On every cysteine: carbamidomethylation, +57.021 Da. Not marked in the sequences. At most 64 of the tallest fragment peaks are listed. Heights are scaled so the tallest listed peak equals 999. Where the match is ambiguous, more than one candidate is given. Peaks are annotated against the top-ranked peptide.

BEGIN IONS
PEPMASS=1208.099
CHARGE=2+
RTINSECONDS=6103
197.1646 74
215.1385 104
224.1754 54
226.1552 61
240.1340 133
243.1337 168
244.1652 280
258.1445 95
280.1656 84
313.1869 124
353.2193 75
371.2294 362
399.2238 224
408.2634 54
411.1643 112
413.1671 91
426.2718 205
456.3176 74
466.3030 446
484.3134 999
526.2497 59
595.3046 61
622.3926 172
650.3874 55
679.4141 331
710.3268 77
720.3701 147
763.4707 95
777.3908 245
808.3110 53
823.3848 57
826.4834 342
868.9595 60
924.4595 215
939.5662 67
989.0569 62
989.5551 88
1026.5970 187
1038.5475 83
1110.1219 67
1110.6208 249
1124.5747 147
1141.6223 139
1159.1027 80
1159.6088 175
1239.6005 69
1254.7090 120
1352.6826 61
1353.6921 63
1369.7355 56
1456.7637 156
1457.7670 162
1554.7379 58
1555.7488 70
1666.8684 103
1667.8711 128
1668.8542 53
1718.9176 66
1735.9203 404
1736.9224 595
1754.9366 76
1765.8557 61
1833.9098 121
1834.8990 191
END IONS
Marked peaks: [(244.1652, "y2 +PK"), (411.1643, "y3 +S[+79.9663]"), (720.3701, "y6 +PVL"), (777.3908, "y7 +G"), (924.4595, "y8 +F"), (1124.5747, "y10 +SI"), (1239.6005, "y11 +D"), (1352.6826, "y12 +L"), (1554.7379, "y14 +SD"), (243.1337, "b2 +IE"), (371.2294, "b3 +K"), (484.3134, "b4 +L"), (226.1552, "y2-H2O"), (313.1869, "y3-H3PO4"), (426.2718, "y4-H3PO4"), (622.3926, "y6-H3PO4"), (679.4141, "y7-H3PO4"), (826.4834, "y8-H3PO4"), (939.5662, "y9-H3PO4"), (1026.5970, "y10-H3PO4"), (1141.6223, "y11-H3PO4"), (1254.7090, "y12-H3PO4"), (1369.7355, "y13-H3PO4"), (1456.7637, "y14-H3PO4"), (1833.9098, "y17-H3PO4"), (353.2193, "b3-H2O"), (466.3030, "b4-H2O"), (650.3874, "b6-H3PO4"), (763.4707, "b7-H3PO4"), (215.1385, "a2"), (456.3176, "a4"), (1159.1027, "precursor-H3PO4^2"), (240.1340, "internal EK-H2O"), (258.1445, "internal EK"), (1159.6088, "precursor-H3PO4^2 iso1"), (1353.6921, "y12 iso1"), (1457.7670, "y14-H3PO4 iso1"), (1555.7488, "y14 iso1"), (1834.8990, "y17-H3PO4 iso1")]
Shortlist:
* IEKLPS[+79.9663]ISDLDSIFGPVLS[+79.9663]PK 98%
Mods: phosphorylation on S6 and phosphorylation on S19 | Elemental formula: C104H173N23O38P2 | Cleavages seen: 12 of 20 | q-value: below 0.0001 | Neutral mass: 2414.183 Da

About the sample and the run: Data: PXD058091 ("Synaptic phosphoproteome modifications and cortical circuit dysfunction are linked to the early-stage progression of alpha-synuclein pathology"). The sample material stems from Mus musculus. Sample details: strain: C57; material: sensorimotor cortex homogenate; treatment: alpha-synuclein preformed fibrils; time: 3 months post-injection; extract: phosphopeptide enrichment (PolyMAC). Enzyme: trypsin. MS2 spectra: HCD, acquired on Orbitrap Fusion Lumos.